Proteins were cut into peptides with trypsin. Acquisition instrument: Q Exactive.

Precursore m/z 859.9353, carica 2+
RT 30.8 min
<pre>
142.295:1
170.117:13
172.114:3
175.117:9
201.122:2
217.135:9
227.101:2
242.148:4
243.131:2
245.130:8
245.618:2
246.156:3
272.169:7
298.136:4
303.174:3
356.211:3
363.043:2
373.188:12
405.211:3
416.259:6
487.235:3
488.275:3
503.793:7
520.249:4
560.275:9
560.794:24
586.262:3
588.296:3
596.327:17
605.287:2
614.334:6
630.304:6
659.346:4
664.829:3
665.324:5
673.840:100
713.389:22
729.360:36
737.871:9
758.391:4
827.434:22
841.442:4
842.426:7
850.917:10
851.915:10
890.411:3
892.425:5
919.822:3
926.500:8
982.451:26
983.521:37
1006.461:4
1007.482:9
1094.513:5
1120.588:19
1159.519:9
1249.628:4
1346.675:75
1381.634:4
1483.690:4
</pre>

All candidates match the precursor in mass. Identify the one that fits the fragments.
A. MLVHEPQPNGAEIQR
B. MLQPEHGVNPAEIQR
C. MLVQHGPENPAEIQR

B
Matched b and y ions stand at 5 for A, 17 for B and 9 for C.

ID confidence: secure, 99%
Matched peaks: y1 (175.117), y2 (303.174), y3 (416.259), y6 (713.389), y7 (827.434), y8 (926.500), y9 (983.521), y10 (1120.588), y10^2 (560.794), y11 (1249.628), y12 (1346.675), y12^2 (673.840), y13^2 (737.871), b2 (245.130), b3 (373.188), b8 (892.425), b9 (1006.461), y7-H2O^2 (405.211), y12-H2O^2 (664.829), y12-NH3^2 (665.324), y13-NH3^2 (729.360), a2 (217.135), prec-H2O^2 (850.917), internal-PE (227.101), internal-LQ (242.148), internal-EI (243.131), internal-PAE (298.136), internal-PEHGV (520.249)